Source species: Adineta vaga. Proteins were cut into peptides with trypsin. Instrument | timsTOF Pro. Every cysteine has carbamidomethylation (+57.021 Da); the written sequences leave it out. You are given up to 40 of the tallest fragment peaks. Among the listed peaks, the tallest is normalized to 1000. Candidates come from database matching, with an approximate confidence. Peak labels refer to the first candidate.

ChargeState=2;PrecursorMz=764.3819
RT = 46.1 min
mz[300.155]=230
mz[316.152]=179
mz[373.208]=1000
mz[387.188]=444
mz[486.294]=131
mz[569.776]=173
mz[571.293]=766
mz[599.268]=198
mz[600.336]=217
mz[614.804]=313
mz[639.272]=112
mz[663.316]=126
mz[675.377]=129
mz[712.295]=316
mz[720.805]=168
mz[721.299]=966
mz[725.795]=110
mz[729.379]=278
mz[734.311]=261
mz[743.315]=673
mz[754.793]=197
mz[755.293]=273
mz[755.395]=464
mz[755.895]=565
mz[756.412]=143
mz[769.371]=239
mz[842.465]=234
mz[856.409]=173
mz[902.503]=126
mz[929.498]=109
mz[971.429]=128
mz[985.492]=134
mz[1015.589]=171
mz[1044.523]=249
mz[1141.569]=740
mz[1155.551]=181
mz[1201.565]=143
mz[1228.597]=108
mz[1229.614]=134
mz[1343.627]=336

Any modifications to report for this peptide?
No, there is none to report.

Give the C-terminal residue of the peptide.
K, lysine.

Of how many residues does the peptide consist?
Its length is 14 residues.

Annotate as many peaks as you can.
373.208 [y3+], 486.294 [y4+], 600.336 [y5+], 729.379 [y6+], 842.465 [y7+], 929.498 [y8+], 1044.523 [y9+], 1141.569 [y10+], 571.293 [y10++], 1228.597 [y11+], 614.804 [y11++], 1343.627 [y12+], 300.155 [b3+], 387.188 [b4+], 599.268 [b6+], 1155.551 [b11+], 663.316 [y12-H2O++], 316.152 [IDS internal]

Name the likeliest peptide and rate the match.
AIDSPDSLENIPEK
Chance of being right: 0.99

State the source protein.
Uncharacterized protein (EDS130_LOCUS1343, A0A813NAT9, Adineta ricciae), residues 124 to 137; the same sequence is also encoded elsewhere (other genes: 14).

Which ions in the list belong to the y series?
y3, y4, y5, y6, y7, y8, y9, y10, y11 and y12.

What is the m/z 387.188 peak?
You are looking at b4+ at m/z 387.188, which corresponds to the first 4 residues (AIDS), charge 1+.

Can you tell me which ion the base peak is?
The peak at m/z 373.208 is the ion y3+, which here means the last 3 residues (PEK), charge 1+.